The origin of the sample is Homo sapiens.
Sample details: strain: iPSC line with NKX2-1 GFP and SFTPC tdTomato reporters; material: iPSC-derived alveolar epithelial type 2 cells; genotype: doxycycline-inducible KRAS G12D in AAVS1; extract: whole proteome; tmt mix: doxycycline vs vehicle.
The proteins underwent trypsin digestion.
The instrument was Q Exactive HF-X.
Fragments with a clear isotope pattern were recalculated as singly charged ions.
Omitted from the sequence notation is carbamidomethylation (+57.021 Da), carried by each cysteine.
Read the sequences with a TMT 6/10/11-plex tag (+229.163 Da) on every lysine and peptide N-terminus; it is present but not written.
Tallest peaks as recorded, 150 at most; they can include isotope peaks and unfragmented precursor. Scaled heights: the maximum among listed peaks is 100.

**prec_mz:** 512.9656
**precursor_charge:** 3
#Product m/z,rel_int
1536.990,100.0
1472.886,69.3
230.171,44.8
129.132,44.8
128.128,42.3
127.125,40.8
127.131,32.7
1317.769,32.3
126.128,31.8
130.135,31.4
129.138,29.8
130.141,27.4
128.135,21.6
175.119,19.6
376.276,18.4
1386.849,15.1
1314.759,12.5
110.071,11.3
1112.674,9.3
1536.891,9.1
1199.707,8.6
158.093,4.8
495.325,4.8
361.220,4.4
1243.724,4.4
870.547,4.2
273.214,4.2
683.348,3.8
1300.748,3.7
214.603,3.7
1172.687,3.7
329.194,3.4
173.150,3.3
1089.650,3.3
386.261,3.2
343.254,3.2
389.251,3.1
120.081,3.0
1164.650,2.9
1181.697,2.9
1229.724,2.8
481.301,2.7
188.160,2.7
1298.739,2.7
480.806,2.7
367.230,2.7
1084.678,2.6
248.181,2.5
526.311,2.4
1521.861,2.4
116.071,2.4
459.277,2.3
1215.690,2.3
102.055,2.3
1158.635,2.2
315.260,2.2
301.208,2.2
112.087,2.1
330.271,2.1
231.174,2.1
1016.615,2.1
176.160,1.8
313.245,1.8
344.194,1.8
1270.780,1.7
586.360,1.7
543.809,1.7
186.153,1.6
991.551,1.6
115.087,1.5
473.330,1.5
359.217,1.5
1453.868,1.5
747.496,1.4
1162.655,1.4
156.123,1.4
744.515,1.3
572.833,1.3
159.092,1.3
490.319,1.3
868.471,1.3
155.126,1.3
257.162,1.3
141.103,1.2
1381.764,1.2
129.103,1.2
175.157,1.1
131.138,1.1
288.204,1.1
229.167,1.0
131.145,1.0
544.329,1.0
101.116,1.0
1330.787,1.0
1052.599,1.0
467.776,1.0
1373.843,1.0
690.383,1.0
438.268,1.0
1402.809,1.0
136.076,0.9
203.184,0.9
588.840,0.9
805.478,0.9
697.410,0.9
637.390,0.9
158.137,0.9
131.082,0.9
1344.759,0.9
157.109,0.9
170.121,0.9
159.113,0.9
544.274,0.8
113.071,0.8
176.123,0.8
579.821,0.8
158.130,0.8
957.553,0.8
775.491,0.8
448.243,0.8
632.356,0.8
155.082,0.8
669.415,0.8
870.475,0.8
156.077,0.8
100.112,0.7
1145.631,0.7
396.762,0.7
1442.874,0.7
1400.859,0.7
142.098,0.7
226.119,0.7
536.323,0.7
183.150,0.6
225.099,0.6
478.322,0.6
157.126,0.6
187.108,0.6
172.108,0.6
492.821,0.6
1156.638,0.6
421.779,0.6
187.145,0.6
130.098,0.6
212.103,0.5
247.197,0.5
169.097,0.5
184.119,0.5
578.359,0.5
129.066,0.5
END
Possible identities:
  AM(+15.99)EKLESVR (fairly confident)
Modified residues: oxidation on M2
Theoretical neutral mass: 1535.8747 Da
Mass error: +0.2 ppm
Explained intensity: 51%
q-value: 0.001
From protein: Structural maintenance of chromosomes protein 1A (SMC1A, Q14683)
Residues: 1027-1035
Taxon: Homo sapiens
Observed mass: 1535.875 Da
Order not shown by the fragments: L5-E6
Annotation: {"102.055": "imm E", "112.087": "imm R-NH3", "126.128": "reporter ion", "127.125": "reporter ion", "127.131": "reporter ion", "128.128": "reporter ion", "128.135": "reporter ion", "129.132": "reporter ion", "129.138": "reporter ion", "130.135": "reporter ion", "130.141": "reporter ion", "131.138": "reporter ion", "131.145": "reporter ion", "157.109": "y1-H2O", "158.093": "y1-NH3", "172.108": "y3-H2O^2", "175.119": "y1", "176.123": "y1 iso1", "230.171": "intact tag", "231.174": "intact tag iso1", "257.162": "y2-NH3", "273.214": "a1", "301.208": "b1", "344.194": "y3-NH3", "361.220": "y3", "448.243": "b2", "467.776": "b4^2", "480.806": "y6^2", "536.323": "y7-H2O^2", "588.840": "b6^2", "632.356": "b7^2", "870.547": "b4-CH4SO", "1089.650": "y7", "1112.674": "b6-CH4SO", "1172.687": "y8-CH4SO", "1199.707": "b7-CH4SO", "1344.759": "b8-H2O", "1536.891": "prec"}